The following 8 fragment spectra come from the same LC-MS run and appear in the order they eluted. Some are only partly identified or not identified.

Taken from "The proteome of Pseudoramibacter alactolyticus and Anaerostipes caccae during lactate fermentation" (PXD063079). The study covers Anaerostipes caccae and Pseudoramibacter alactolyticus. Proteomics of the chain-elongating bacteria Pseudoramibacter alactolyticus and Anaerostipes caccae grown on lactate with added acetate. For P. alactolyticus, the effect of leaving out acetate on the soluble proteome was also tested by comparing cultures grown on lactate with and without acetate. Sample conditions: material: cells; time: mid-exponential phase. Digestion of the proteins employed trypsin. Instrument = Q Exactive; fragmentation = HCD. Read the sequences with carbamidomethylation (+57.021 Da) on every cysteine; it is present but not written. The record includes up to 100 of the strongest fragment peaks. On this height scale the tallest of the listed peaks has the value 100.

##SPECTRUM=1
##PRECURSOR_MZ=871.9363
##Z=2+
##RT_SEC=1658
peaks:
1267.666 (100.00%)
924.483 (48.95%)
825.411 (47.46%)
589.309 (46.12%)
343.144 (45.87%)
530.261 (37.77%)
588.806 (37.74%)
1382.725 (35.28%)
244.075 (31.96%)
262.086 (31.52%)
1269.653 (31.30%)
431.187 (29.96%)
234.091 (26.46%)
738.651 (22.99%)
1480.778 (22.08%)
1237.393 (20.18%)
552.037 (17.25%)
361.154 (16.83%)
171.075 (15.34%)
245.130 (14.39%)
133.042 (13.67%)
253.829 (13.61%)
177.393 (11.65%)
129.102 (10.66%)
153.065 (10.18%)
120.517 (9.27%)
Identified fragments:
m/z 825.411: y7
m/z 924.483: y8
m/z 1267.666: y11
m/z 1480.778: y13
m/z 262.086: b2
m/z 361.154: b3
m/z 129.102: y1-H2O
m/z 244.075: b2-H2O
m/z 343.144: b3-H2O
m/z 133.042: a1
m/z 234.091: a2
m/z 245.130: int. PF
Peptide call: CTVNPFVVSGENYKK selected as M+1 0.90

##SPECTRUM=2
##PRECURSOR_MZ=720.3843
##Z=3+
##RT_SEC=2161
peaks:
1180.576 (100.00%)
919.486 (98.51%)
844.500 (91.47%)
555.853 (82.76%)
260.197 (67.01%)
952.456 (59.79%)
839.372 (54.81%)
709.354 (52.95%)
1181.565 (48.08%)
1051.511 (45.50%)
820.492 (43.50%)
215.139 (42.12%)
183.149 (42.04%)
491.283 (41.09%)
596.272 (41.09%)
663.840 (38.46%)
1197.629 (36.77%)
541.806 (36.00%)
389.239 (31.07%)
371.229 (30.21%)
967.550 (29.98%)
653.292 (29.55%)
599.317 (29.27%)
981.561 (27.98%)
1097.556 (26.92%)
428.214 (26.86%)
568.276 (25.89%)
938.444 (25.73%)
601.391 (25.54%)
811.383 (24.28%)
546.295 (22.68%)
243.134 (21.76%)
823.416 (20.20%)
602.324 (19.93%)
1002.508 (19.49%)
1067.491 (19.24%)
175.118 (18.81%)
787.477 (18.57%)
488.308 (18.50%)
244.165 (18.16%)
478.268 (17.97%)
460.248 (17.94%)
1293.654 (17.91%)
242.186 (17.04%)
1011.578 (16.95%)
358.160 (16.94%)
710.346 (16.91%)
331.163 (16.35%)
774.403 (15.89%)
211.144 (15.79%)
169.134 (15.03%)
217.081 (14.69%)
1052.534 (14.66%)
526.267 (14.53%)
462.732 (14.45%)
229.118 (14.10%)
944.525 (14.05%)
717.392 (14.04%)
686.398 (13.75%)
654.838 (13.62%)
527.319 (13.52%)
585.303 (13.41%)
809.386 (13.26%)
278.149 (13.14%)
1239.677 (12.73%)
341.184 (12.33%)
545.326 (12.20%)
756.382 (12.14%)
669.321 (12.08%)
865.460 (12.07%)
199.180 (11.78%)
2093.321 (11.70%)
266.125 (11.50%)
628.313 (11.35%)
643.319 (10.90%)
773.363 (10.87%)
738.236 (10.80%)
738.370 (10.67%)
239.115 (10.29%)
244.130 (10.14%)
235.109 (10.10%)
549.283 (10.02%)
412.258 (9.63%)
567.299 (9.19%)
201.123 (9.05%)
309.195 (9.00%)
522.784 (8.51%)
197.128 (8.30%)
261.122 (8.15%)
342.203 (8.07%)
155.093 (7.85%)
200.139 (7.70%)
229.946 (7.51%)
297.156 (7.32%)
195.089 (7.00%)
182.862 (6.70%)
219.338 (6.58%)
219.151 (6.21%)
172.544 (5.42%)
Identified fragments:
m/z 244.165: y2
m/z 546.295: y5
m/z 709.354: y6
m/z 919.486: y8
m/z 460.248: y8++
m/z 527.319: b5
m/z 820.492: b8
m/z 967.550: b9
m/z 1239.677: b12
m/z 412.258: b4-H2O
Peptide call: KSITPPPVFSGQPIYSSQPK selected as M+1 0.50 / KSITPPPVFSGQ(deam)PIYSSQPK 0.25

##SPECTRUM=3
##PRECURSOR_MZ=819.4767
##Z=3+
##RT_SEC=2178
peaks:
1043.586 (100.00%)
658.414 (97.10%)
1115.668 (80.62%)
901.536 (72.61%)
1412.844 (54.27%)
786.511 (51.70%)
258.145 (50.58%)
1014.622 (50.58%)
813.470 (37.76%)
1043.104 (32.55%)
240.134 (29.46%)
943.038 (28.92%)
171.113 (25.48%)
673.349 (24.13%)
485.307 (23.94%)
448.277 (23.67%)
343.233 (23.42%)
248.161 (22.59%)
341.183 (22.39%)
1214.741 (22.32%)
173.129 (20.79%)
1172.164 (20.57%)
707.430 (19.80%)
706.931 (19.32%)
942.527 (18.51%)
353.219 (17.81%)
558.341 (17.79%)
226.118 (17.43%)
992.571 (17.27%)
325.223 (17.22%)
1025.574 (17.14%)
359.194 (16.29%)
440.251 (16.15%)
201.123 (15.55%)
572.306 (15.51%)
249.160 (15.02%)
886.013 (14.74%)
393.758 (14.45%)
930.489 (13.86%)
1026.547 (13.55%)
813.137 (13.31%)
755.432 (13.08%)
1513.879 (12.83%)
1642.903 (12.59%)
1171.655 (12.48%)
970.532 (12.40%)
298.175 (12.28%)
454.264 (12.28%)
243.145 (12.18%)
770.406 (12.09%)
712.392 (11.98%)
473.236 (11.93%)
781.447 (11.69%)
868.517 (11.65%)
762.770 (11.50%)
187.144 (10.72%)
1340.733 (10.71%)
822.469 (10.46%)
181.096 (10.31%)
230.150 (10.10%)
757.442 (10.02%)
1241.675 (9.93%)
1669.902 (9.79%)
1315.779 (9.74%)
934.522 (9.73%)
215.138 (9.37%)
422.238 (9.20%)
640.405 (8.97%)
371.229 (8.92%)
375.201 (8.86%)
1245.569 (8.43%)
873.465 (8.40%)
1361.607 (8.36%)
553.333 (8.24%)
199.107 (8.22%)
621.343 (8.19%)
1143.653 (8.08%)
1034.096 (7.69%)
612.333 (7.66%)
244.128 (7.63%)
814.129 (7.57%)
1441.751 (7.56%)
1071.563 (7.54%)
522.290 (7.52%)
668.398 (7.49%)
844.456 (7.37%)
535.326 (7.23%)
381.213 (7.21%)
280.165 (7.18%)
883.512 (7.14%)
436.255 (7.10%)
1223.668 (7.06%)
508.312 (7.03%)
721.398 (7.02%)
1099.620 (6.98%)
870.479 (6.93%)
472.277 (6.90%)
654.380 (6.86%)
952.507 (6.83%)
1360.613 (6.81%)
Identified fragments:
m/z 248.161: y2
m/z 448.277: y4
m/z 658.414: y6
m/z 786.511: y7
m/z 393.758: y7++
m/z 901.536: y8
m/z 1014.622: y9
m/z 1115.668: y10
m/z 558.341: y10++
m/z 1214.741: y11
m/z 1315.779: y12
m/z 1412.844: y13
m/z 706.931: y13++
m/z 1513.879: y14
m/z 757.442: y14++
m/z 886.013: y16++
m/z 943.038: y17++
m/z 992.571: y18++
m/z 1043.104: y19++
m/z 1171.655: y22++
m/z 781.447: y22+++
m/z 171.113: b2
m/z 258.145: b3
m/z 371.229: b4
m/z 472.277: b5
m/z 942.527: b9
m/z 1043.586: b10
m/z 522.290: b10++
m/z 1241.675: b12
m/z 621.343: b12++
m/z 1340.733: b13
m/z 721.398: b14++
m/z 1669.902: b16
m/z 343.233: y3-H2O
m/z 640.405: y6-H2O
m/z 934.522: y17-NH3++
m/z 1034.096: y19-H2O++
m/z 240.134: b3-H2O
m/z 353.219: b4-H2O
m/z 454.264: b5-H2O
m/z 553.333: b6-H2O
m/z 1025.574: b10-H2O
m/z 1026.547: b10-NH3
m/z 1223.668: b12-H2O
m/z 612.333: b12-H2O++
m/z 712.392: b14-H2O++
m/z 230.150: a3
m/z 813.137: parent-H2O+++
m/z 173.129: int. SI-CO
m/z 181.096: int. TP-H2O
m/z 187.144: int. IT-CO
m/z 199.107: int. TP
m/z 201.123: int. SI
m/z 215.138: int. IT
m/z 243.145: int. NK
m/z 244.128: int. DK
m/z 280.165: int. PTV-H2O
m/z 298.175: int. PTV
m/z 341.183: int. DKP
m/z 359.194: int. KET
m/z 473.236: int. NKET
m/z 707.430: y13++ isotope
m/z 813.470: parent-H2O+++ isotope
m/z 1172.164: y22++ isotope
Peptide call: IGSITVNKETPTVTIDKPISLTK selected as M+1 0.99

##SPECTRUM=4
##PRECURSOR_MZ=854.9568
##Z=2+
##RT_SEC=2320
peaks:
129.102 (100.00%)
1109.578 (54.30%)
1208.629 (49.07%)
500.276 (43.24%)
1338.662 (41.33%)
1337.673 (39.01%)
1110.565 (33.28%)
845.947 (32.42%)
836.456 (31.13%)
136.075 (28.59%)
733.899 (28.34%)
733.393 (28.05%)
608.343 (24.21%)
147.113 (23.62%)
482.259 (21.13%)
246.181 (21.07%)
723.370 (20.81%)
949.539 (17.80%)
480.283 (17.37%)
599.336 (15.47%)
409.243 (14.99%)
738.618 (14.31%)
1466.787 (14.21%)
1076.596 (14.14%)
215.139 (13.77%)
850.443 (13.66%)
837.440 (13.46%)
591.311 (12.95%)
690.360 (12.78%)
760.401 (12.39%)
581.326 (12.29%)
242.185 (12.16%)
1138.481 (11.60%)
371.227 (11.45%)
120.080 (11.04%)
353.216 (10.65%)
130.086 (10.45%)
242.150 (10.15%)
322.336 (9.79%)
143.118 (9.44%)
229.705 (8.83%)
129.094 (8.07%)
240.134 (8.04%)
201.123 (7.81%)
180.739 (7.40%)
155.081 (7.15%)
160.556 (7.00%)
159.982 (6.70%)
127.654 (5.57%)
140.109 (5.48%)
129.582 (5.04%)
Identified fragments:
m/z 147.113: y1
m/z 246.181: y2
m/z 409.243: y3
m/z 480.283: y4
m/z 608.343: y5
m/z 723.370: y6
m/z 836.456: y7
m/z 949.539: y8
m/z 1109.578: y9
m/z 1208.629: y10
m/z 1337.673: y11
m/z 733.393: y12++
m/z 371.227: b3
m/z 500.276: b4
m/z 599.336: b5
m/z 129.102: y1-H2O
m/z 130.086: y1-NH3
m/z 591.311: y5-NH3
m/z 353.216: b3-H2O
m/z 482.259: b4-H2O
m/z 581.326: b5-H2O
m/z 215.139: a2
m/z 845.947: parent-NH3++
m/z 242.185: int. LK
m/z 136.075: immonium Y
m/z 733.899: y12++ isotope
Peptide call: ELKEVCLLDQAYVK selected as M+1 0.99

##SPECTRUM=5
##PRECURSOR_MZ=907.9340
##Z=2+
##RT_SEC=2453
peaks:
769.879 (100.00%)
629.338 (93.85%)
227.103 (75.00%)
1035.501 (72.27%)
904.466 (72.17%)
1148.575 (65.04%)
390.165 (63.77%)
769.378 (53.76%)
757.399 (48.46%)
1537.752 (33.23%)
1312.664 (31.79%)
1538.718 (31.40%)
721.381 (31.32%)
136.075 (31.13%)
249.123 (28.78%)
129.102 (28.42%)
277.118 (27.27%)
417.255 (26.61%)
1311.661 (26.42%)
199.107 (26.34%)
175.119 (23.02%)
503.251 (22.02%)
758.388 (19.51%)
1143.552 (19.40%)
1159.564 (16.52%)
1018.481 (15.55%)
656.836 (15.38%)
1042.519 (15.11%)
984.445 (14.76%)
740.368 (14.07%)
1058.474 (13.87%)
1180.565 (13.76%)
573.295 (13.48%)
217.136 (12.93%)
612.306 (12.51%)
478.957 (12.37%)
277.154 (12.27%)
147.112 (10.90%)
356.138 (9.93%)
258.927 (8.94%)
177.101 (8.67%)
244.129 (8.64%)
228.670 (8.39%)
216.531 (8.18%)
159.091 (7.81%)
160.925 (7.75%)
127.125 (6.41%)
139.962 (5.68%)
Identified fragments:
m/z 175.119: y1
m/z 417.255: y3
m/z 629.338: y5
m/z 757.399: y6
m/z 904.466: y7
m/z 1035.501: y8
m/z 1148.575: y9
m/z 1311.661: y10
m/z 1537.752: y12
m/z 769.378: y12++
m/z 277.118: b2
m/z 612.306: y5-NH3
m/z 740.368: y6-NH3
m/z 1018.481: y8-NH3
m/z 249.123: a2
m/z 199.107: int. EP-CO
m/z 227.103: int. EP
m/z 277.154: int. YL
m/z 390.165: int. PEY
m/z 503.251: int. PEYL
m/z 136.075: immonium Y
m/z 769.879: y12++ isotope
m/z 1312.664: y10 isotope
Peptide call: FEPEYLMFQPDNKR selected as M+1 0.99

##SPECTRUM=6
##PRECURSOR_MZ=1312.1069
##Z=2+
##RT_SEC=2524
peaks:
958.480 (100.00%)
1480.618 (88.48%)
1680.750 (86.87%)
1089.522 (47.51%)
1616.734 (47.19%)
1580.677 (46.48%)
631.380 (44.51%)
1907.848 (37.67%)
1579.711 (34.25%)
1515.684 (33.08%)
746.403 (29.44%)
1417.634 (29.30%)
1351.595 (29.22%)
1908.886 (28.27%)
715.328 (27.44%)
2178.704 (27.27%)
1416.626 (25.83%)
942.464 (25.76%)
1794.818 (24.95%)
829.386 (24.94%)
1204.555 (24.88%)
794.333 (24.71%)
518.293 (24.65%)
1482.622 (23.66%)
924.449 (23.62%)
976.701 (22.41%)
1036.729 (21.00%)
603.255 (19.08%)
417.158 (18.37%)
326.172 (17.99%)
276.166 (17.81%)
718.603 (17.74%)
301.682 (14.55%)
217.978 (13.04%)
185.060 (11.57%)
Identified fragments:
m/z 276.166: y2
m/z 518.293: y4
m/z 631.380: y5
m/z 746.403: y6
m/z 958.480: y8
m/z 1089.522: y9
m/z 1204.555: y10
m/z 1351.595: y11
m/z 1480.618: y12
m/z 1579.711: y13
m/z 1680.750: y14
m/z 1907.848: y16
m/z 715.328: b7
m/z 942.464: b9
m/z 1416.626: y12-CH4SO
m/z 326.172: b3-H2O
m/z 924.449: b9-H2O
m/z 1515.684: b14-H2O
m/z 1417.634: y12-CH4SO isotope
Peptide call: ITEADGQNITVEM(ox)DMPDDIEITR selected as M+1 0.99

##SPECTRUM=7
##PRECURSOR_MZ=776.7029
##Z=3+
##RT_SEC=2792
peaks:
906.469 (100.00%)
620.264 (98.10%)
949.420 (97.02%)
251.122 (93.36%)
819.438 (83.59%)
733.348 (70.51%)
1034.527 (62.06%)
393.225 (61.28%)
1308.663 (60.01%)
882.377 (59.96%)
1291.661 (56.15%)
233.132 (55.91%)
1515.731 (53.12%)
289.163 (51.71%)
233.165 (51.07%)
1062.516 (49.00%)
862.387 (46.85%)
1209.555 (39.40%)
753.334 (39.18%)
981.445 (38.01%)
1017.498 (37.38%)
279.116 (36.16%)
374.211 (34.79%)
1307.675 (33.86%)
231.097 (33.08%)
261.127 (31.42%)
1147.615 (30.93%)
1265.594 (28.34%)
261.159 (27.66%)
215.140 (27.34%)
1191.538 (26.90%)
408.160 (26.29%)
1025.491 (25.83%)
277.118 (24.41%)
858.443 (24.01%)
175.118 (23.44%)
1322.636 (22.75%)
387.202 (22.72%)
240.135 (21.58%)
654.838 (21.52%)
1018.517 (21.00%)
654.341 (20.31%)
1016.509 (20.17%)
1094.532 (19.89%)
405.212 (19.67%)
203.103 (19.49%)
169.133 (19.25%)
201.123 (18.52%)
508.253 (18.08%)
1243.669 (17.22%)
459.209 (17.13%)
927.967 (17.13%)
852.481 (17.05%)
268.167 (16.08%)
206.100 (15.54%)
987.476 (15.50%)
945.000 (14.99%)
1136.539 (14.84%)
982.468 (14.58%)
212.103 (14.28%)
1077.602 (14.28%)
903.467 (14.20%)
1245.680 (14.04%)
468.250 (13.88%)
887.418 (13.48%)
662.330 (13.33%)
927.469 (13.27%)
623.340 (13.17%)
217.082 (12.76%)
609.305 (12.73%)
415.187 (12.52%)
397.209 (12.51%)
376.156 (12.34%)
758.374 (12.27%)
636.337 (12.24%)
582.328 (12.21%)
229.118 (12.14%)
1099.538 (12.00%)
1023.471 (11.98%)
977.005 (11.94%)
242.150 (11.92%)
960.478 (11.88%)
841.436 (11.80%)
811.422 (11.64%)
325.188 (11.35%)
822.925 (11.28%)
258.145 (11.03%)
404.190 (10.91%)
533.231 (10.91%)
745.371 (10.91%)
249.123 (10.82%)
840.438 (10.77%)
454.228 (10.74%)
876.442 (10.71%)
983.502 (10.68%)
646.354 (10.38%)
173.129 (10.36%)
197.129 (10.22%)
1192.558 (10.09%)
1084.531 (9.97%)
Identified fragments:
m/z 175.118: y1
m/z 289.163: y2
m/z 404.190: y3
m/z 533.231: y4
m/z 620.264: y5
m/z 733.348: y6
m/z 862.387: y7
m/z 949.420: y8
m/z 1062.516: y9
m/z 1191.538: y10
m/z 1515.731: y13
m/z 758.374: y13++
m/z 960.478: y16++
m/z 279.116: b2
m/z 408.160: b3
m/z 1023.471: b8
m/z 1136.539: b9
m/z 1265.594: b10
m/z 251.122: a2
m/z 325.188: int. PNI
m/z 387.202: int. FEK-H2O
m/z 405.212: int. FEK
m/z 454.228: int. PNIE
m/z 459.209: int. EISE
Peptide call: MFEFEKPNIEISEISEDNR selected as M+1 0.99

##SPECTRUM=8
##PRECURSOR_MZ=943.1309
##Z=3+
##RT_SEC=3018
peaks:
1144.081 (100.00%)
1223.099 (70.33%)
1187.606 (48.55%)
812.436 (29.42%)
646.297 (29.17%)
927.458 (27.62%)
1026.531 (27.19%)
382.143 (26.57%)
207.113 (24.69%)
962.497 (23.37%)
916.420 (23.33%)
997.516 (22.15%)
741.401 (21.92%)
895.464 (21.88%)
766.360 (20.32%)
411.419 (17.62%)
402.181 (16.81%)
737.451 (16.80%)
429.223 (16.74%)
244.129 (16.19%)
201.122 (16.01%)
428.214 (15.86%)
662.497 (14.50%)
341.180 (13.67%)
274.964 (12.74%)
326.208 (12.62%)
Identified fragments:
m/z 741.401: y7
m/z 812.436: y8
m/z 927.458: y9
m/z 1026.531: y10
m/z 1144.081: y20++
m/z 1187.606: y21++
m/z 1223.099: y22++
m/z 382.143: b3
m/z 207.113: a2
Peptide call: SFM(ox)ASPSTIEREWYVVDATGHTLGR selected as M+1 0.90